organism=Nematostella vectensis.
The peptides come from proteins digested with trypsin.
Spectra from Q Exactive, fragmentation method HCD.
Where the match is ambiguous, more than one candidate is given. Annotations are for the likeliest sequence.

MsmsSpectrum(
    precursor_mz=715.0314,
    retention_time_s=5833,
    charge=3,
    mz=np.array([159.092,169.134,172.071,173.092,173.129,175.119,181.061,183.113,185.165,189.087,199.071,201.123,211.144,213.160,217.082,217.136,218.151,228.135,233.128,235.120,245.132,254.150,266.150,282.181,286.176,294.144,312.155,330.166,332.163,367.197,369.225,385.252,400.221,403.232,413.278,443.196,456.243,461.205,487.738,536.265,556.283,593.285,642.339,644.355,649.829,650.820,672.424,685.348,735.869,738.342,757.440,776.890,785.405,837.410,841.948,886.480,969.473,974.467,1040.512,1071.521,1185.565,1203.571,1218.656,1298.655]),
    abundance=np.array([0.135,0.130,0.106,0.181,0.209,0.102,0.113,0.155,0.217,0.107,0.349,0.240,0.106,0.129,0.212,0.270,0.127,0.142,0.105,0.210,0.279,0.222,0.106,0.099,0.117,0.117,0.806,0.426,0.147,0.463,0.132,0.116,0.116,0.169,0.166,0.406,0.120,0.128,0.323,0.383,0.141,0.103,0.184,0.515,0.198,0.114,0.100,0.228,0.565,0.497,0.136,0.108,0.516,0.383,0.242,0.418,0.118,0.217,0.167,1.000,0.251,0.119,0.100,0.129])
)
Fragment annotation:
int. TA	173.09
int. LV-CO	185.17
a2	189.09
b2-H2O	199.07
y2-NH3	201.12
int. LV	213.16
b2	217.08
int. LM-CO	217.14
y2	218.15
int. LN	228.14
int. PH	235.12
int. LM	245.13
int. TAL	286.18
b3-H2O	312.16
b3	330.17
y6-H2O(2+)	332.16
int. TALN	400.22
y4	403.23
b4-H2O	443.20
b4	461.21
y9(2+)	487.74
y10(2+)	536.27
b5-H2O	556.28
y11(2+)	593.29
y12(2+)	649.83
y13(2+)	685.35
y14(2+)	735.87
y7	738.34
y15-NH3(2+)	776.89
y15(2+)	785.41
y8	837.41
y16(2+)	841.95
y9	974.47
y10	1071.52
y11	1185.57
y12	1298.66
Best match: ESLMLVTALNPHVGYDNAAK
Match confidence: 0.99
Close rivals: none found
Mods: none
Precursor error: -2.6 ppm
Explained intensity: 68%
Backbone bonds with an ion: 14 of 19
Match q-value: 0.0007
From protein: fumarate hydratase (NEMVEDRAFT_v1g237597, A7SYK1)
Location: 439-458
Neutral mass: 2142.072 Da
Termini: one end was not made by the enzyme